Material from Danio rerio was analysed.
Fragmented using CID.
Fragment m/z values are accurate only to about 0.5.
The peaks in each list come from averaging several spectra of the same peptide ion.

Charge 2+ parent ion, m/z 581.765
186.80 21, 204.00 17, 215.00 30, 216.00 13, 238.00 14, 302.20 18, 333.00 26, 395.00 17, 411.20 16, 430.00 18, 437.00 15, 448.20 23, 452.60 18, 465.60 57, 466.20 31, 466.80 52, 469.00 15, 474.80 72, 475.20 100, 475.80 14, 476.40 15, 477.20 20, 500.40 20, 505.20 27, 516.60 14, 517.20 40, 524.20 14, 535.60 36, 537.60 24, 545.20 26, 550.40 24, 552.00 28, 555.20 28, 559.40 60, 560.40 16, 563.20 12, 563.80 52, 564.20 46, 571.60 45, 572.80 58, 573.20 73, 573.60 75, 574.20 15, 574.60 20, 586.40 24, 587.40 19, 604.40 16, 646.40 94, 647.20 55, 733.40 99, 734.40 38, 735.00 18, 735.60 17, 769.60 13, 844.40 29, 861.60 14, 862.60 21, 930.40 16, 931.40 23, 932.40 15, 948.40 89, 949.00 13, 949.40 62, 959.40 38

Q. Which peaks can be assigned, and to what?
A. 204.00 y2; 333.00 y3; 559.40 y5; 646.40 y6; 733.40 y7; 948.40 y9; 475.20 y9^2+; 215.00 b2; 302.20 b3; 430.00 b4; 517.20 b5; 604.40 b6; 959.40 b9; 844.40 y8-NH3; 930.40 y9-H2O; 586.40 b6-H2O; 931.40 y9-NH3 or a9; 573.20 precursor-H2O^2+; 573.60 precursor-NH3^2+; 560.40 y5 13C; 734.40 y7 13C

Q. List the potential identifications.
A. {"DVSQSSPEEGK": "99%"}